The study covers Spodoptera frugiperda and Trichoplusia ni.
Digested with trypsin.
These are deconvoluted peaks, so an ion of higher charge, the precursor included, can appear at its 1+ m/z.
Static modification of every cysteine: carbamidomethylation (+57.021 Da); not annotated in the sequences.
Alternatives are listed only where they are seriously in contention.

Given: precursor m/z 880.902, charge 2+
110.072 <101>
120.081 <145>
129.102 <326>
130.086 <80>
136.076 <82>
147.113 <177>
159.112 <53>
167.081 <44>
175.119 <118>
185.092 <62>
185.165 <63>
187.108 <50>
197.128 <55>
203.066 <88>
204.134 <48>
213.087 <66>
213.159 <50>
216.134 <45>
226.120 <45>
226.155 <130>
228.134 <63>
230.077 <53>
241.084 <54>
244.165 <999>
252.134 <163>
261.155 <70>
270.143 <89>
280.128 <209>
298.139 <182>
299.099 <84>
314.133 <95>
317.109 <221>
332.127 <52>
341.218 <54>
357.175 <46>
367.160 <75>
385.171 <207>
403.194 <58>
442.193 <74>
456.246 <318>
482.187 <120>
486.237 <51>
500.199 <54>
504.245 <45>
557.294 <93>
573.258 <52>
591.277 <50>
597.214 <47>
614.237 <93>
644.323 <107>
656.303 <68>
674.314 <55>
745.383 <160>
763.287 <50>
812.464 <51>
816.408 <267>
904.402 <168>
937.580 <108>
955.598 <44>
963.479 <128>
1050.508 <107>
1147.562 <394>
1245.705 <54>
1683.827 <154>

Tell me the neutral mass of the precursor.
(m/z − 1.00728) × 2 = 1759.789 Da.

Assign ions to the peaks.
120.081 → imm(F)
129.102 → y1-H2O
130.086 → y1-NH3
147.113 → y1
159.112 → internal SV-CO
167.081 → internal PS-H2O
185.092 → internal PS
187.108 → internal SV
203.066 → internal SD
213.087 → internal PD
226.155 → y2-H2O
230.077 → internal DN
244.165 → y2
270.143 → a3
280.128 → b3-H2O
298.139 → b3
299.099 → internal SDN-H2O
314.133 → internal TPD
317.109 → internal SDN
357.175 → a4
367.160 → b4-H2O
385.171 → b4
403.194 → internal PSFA
456.246 → y4
482.187 → b5-H2O
500.199 → b5
504.245 → internal PSFAT
557.294 → y5
591.277 → internal PSFATS
597.214 → b6-NH3
614.237 → b6
644.323 → y6
816.408 → y8
963.479 → y9
1050.508 → y10
1147.562 → y11

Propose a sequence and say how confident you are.
[Gln->pyro-Glu]-QSVSDNPSFATSTPDPK
Assignment confidence: 99%
Also possible: none

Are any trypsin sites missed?
Missed cleavages: none.

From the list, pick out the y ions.
y1, y2, y4, y5, y6, y8, y9, y10 and y11.

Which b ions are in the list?
b3, b4, b5 and b6.

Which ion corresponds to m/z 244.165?
Assignment for m/z 244.165: y2, i.e. the last 2 residues (PK), charge 1+.